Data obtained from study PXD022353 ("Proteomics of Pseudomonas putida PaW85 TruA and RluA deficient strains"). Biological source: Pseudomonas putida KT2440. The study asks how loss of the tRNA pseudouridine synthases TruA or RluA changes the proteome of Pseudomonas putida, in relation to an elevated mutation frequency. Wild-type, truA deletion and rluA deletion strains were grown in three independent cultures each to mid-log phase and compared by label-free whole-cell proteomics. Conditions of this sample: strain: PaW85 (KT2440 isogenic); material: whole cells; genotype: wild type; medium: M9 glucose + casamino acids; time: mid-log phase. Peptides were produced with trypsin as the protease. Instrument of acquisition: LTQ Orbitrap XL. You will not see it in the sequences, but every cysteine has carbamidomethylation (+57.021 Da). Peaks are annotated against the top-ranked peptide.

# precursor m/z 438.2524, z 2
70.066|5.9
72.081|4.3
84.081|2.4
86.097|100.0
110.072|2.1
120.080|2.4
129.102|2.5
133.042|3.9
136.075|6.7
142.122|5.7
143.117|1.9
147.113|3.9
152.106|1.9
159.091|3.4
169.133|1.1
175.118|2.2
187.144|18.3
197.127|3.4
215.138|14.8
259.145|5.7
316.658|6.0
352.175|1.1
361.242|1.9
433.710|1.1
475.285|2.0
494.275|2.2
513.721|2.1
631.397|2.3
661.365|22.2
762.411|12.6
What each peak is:
y_1 +K 147.113
y_3 +TI 361.242
y_4 +N 475.285
y_5 +W 661.365
y_6 +T 762.411
b_2 +LT 215.138
y_1-H2O 129.102
b_2-H2O 197.127
a_2 187.144
immonium K-NH3 84.081
immonium L/I 86.097
immonium W 159.091
Shortlist:
* LTWNTIK (0.99)
Modifications: none
Calculated monoisotopic mass: 874.4913 Da
Mass error: -1.1 ppm
Share of listed intensity explained: 76%
Cleavages seen: 5 of 6
Protein: phosphomannomutase (cpsG, Q88LZ9)
Location: 286-292
Organism: Pseudomonas putida
Measured neutral mass: 874.490 Da
Order not fixed by the main ion series: T5-I6